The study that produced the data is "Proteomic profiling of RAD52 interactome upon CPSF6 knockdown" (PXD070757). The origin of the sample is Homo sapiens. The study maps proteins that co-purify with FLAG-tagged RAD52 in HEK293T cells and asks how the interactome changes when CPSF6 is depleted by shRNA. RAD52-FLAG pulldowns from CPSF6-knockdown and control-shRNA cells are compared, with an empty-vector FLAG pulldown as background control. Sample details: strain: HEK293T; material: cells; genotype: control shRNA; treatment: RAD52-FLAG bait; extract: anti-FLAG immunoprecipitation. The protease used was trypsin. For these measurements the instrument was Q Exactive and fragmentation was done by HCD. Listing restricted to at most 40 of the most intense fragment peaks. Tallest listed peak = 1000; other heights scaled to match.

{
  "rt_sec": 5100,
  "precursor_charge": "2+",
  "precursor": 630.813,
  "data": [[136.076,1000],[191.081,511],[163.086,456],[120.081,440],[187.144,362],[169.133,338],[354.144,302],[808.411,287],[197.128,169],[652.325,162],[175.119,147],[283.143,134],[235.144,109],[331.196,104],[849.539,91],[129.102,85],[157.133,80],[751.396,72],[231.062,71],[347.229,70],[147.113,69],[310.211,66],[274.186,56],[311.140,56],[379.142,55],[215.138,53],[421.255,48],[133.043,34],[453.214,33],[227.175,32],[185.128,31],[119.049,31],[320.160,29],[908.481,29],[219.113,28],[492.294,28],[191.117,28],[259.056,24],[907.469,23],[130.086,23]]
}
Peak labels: 175.12 -> y1, 274.19 -> y2, 421.26 -> y3, 492.29 -> y4, 652.33 -> y5, 751.40 -> y6, 808.41 -> y7, 907.47 -> y8, 191.08 -> b1, 354.14 -> b2, 453.21 -> b3, 163.09 -> a1, 191.12 -> int. AF-CO, 219.11 -> int. AF, 320.16 -> int. YVG, 379.14 -> int. C[Carbamidomethyl]AF, 120.08 -> Imm-F, 133.04 -> Imm-C(cam), 136.08 -> Imm-Y
Best hit: [Carbamyl]-FYVGVC[Carbamidomethyl]AFVR
Match probability: 90%
Modified residues: carbamylation on the N-terminus and carbamidomethylation on C6 | Monoisotopic mass: 1259.6121 Da | Cleavages seen: 9 of 9 | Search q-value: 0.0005 | Protein: DNA repair protein RAD52 homolog (RAD52, P43351) | Taxon: Homo sapiens | Measured neutral mass: 1259.611 Da | Stretches of unproven order: none